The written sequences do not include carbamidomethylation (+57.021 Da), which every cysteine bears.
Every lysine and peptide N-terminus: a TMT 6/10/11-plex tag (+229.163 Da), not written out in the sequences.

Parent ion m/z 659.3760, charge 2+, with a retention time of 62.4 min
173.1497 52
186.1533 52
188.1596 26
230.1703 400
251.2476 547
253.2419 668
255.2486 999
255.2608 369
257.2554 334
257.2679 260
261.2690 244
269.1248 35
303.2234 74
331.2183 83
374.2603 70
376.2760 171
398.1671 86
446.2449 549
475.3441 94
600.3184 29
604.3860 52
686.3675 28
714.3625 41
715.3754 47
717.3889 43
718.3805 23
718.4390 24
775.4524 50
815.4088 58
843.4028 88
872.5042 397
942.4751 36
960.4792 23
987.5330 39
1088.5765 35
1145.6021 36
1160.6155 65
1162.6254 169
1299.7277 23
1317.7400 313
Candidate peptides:
  TDPGNEVK (99%)
Modified residues: only the fixed ones | Molecular formula: C51[13C]8H98N12[15N]2O19 | Error: +2.5 ppm | Explained intensity: 39% | Bond coverage: 7 of 7 | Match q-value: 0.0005 | Protein: Enoyl-CoA delta isomerase 2 (A0A3Q2DEZ3) | Protein positions: 57-64 | Protein's organism: Cyprinodon variegatus | Residues whose order the peaks leave open: none
Peak labels: 376.2760 is y(1); 475.3441 is y(2); 604.3860 is y(3); 775.4524 is y(5); 872.5042 is y(6); 987.5330 is y(7); 331.2183 is b(1); 446.2449 is b(2); 600.3184 is b(4); 714.3625 is b(5); 843.4028 is b(6); 942.4751 is b(7); 303.2234 is a(1); 686.3675 is a(5); 815.4088 is a(6); 1317.7400 is parent; 269.1248 is internal-PGN; 398.1671 is internal-PGNE; 230.1703 is intact tag

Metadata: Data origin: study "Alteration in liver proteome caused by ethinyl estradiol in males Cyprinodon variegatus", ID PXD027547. The biological source of the sample is Cyprinodon variegatus. Sample conditions: run type: fraction series; material: liver; sex: male; TMT mix: 5 ethinyl estradiol 100 ng/L pools and 5 solvent control (DMSO) pools; time: 7 days exposure. Proteolysis was carried out with trypsin. The instrument in this experiment was LTQ Orbitrap Elite.